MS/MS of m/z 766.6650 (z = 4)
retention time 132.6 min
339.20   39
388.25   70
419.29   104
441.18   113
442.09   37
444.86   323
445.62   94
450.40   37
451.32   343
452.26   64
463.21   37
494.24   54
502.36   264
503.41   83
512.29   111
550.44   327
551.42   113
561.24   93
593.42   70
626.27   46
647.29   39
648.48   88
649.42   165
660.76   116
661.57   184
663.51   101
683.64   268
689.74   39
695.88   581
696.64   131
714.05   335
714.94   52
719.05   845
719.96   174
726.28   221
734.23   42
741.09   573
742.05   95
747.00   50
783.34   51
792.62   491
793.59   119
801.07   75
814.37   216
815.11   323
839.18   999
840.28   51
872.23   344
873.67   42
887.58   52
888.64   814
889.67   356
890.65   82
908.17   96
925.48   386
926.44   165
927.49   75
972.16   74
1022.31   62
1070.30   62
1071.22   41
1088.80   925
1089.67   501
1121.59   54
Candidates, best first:
1) (tmtpro)-NPMDYPVEDAFC(cam)K(tmtpro)PQLVK(tmtpro) [99%]
Chemical formula: C120[13C]21H222N26[15N]6O38S2 | Calculated monoisotopic mass: 3062.6391 Da | Precursor error: -2.7 ppm | Backbone bonds with an ion: 12 of 17 | Taxon: Homo sapiens | Measured neutral mass: 3062.631 Da
Fragment annotation: 451.32 y1 | 550.44 y2 | 663.51 y3 | 888.64 y5 | 444.86 y5++ | 741.09 y7++ | 972.16 y11++ | 648.48 y11+++ | 1070.30 y13++ | 714.05 y13+++ | 419.29 b1 | 647.29 b3 | 925.48 b5 | 1121.59 b7 | 683.64 b9++ | 719.05 b10++ | 792.62 b11++ | 872.23 b12++ | 1088.80 b13++ | 452.26 y1 iso1 | 551.42 y2 iso1 | 889.67 y5 iso1 | 926.44 b5 iso1

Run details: The origin of the sample is Homo sapiens. Recorded for this sample: strain: HEK293A; material: cells; extract: streptavidin pulldown of biotinylated proteins; multiplexed conditions: Galphaq(Q209L)-TurboID, Galphaq(wild type)-TurboID, TurboID-CaaX control. Digested with trypsin. Instrument = Orbitrap Fusion; fragmentation = CID. Fragment tolerance: 0.5 m/z.